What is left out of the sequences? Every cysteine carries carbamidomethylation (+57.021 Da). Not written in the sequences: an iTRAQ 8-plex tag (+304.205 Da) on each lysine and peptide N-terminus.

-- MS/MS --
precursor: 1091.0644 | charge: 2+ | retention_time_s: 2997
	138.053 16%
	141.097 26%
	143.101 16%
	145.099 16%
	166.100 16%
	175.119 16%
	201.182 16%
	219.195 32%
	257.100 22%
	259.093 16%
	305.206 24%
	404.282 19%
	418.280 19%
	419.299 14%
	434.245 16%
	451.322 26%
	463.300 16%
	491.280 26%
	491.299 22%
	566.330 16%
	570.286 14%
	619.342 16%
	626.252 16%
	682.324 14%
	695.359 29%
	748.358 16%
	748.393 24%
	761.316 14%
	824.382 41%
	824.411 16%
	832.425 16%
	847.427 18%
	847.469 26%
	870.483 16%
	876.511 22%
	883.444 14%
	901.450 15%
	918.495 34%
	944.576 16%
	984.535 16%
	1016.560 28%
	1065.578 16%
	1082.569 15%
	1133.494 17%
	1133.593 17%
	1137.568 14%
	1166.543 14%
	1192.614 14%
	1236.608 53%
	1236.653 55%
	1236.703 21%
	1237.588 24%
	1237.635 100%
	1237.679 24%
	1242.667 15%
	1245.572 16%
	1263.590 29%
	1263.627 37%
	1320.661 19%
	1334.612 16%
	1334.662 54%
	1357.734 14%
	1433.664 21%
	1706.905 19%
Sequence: WQEVAPNIDEELFMR
How sure: confident, 99%
Modifications: only the fixed ones | Formula: C91[13C]7H149N24[15N]O29S | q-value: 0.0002
Annotated peaks:
- y_11, 1334.662
- b_5, 918.495
- y_10, 1263.590
- y_5, 695.359
- b_4, 847.469
- b_3, 748.393
- b_1, 491.299
- y_1, 175.119
- a_1, 463.300
- b_2, 619.342
- y_6, 824.411
- y_10-H2O, 1245.572
- b_8, 1242.667
- y_9, 1166.543

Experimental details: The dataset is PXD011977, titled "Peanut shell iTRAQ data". The sample analysed here came from Arachis hypogaea. Recorded for this sample: run type: fraction series; material: shell; extract: high-pH reversed-phase peptide fraction; itraq channels: mixed treatment conditions. Digested with trypsin. Acquisition was done on TripleTOF 5600.